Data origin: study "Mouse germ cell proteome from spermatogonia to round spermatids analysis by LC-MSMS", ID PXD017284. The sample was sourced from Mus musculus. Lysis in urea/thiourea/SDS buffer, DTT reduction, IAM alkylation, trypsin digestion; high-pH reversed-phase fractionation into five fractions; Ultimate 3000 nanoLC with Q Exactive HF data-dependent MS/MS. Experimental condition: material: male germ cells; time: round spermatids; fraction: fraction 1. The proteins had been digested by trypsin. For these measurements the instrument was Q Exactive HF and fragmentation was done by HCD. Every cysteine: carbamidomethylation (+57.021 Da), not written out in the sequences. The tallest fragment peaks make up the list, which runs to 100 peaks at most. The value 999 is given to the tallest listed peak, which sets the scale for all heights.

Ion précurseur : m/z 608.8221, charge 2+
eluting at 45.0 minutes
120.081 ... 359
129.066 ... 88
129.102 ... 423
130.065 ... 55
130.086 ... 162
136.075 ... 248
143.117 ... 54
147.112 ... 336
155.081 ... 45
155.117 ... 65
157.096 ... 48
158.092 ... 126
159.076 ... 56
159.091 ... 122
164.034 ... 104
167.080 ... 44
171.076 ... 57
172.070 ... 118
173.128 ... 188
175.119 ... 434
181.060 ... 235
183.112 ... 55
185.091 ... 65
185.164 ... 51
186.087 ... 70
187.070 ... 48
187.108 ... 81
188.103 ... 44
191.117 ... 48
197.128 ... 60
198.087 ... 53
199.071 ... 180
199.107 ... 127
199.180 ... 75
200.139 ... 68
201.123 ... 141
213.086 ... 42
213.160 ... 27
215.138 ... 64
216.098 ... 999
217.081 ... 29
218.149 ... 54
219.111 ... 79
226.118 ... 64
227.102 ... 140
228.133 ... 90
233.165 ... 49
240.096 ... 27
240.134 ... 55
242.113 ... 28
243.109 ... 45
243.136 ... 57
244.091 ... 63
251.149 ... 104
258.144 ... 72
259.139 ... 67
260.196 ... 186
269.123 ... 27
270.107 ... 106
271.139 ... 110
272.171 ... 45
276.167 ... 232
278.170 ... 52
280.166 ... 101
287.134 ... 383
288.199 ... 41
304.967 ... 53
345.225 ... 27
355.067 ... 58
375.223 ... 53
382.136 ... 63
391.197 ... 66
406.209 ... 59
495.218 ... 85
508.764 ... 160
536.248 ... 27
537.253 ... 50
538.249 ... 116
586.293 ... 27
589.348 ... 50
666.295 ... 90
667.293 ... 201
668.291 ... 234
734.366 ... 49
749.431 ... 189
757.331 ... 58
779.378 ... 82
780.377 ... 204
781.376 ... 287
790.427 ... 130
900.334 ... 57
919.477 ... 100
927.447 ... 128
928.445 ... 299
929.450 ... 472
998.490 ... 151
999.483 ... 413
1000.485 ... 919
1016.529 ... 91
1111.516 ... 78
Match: LSPENSITDLK (0.99)
Formula: C52H89N13O20; Calculated mass: 1215.6347 Da; Mass error: -4.1 ppm; Intensity explained: 20%; Bond coverage: 7 of 10; From protein: Centrosomal protein kizuna (Kiz, Q3UXL4); Taxon: Mus musculus; Stretches of unproven order: L1-S2, N5-S6, I7-T8
Ion assignments:
y1-H2O	129.102
y1-NH3	130.086
y1	147.112
a2	173.128
b2-H2O	183.112
b2	201.123
y2	260.196
b3-H2O	280.166
y3	375.223
y9 2+	508.764
y5	589.348
y7	790.427
y8	919.477
y9-NH3	999.483
y9	1016.529